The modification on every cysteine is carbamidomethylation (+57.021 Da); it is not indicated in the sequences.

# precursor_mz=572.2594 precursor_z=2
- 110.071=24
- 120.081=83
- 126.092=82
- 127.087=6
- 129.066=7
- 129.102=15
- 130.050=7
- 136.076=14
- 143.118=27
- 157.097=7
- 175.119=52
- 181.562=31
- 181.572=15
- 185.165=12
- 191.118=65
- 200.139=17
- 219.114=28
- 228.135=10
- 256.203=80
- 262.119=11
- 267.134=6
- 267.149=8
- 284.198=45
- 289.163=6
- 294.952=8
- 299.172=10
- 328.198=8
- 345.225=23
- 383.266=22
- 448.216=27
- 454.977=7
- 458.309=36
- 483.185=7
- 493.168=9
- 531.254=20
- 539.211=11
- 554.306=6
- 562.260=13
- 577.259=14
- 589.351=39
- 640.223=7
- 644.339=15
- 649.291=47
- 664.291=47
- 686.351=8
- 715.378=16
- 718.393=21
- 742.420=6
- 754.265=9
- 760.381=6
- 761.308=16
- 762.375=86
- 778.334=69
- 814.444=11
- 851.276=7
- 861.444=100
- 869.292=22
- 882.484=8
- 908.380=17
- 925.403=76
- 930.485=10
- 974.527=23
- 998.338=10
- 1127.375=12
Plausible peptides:
  AFFNSESGER, 99%
Theoretical neutral mass: 1142.4993 Da; Mass error: +4.4 ppm; Share of listed intensity explained: 31%; Backbone bonds with an ion: 6 of 9; Source protein: 1,3-beta-glucanosyltransferase GAS5 (GAS5, Q08193); Protein's organism: Saccharomyces cerevisiae
Peak annotations: 175.119: y1 +R, 448.216: y4 +SGE, 577.259: y5 +E, 664.291: y6 +S, 778.334: y7 +N, 925.403: y8 +F, 219.114: b2 +AF, 761.308: y7-NH3, 908.380: y8-NH3, 191.118: a2, 120.081: immonium F

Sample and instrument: Derived from Saccharomyces cerevisiae. Conditions of this sample: material: cells; medium: medium lacking leucine and uracil. Proteins were digested with trypsin. Peptides were fragmented with HCD and the spectra were recorded on Orbitrap Eclipse.